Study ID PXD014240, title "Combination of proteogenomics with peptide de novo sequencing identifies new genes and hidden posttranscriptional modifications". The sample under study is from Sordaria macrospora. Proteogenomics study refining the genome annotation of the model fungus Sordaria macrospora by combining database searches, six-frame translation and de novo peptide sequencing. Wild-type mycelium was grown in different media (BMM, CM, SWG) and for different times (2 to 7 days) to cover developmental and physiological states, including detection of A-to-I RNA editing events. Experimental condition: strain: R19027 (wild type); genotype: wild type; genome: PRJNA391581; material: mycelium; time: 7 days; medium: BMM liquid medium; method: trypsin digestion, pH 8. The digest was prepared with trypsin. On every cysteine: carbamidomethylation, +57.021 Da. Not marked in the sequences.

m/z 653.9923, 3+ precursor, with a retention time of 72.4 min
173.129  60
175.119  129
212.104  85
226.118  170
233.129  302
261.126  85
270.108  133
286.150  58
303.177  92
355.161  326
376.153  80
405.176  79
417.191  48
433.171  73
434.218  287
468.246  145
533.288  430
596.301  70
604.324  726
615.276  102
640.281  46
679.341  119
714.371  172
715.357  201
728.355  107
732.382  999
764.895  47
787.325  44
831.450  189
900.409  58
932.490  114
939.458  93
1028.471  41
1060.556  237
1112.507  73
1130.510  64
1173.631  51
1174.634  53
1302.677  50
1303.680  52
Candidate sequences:
  GDPYPQEIGATVQAVMQR (99%)
Formula: C84H134N24O28S; Precursor mass error: +1.6 ppm; Intensity explained: 86%; Backbone bonds with an ion: 13 of 17; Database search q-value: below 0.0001; From protein: Ferrochelatase (SMACR_00926, A0A8S8ZUQ3); Order taken from the database: G1-P3, P5-Q6, G9-A10
Fragment annotation: 175.119 is y_1, 226.118 is int(PQ), 233.129 is int(PY-CO), 261.126 is int(PY), 270.108 is b_3, 286.150 is y_2-NH3, 303.177 is y_2, 355.161 is int(PQE), 376.153 is int(DPY), 405.176 is a_4, 417.191 is y_3-NH3, 433.171 is b_4, 434.218 is y_3, 468.246 is int(PQEI), 533.288 is y_4, 596.301 is int(PQEIGA), 604.324 is y_5, 615.276 is int(PYPQE), 715.357 is y_6-NH3, 732.382 is y_6, 787.325 is b_7, 831.450 is y_7, 900.409 is b_8, 932.490 is y_8, 1028.471 is b_10, 1060.556 is y_10, 1173.631 is y_11, 1174.634 is y_11+i, 1302.677 is y_12, 1303.680 is y_12+i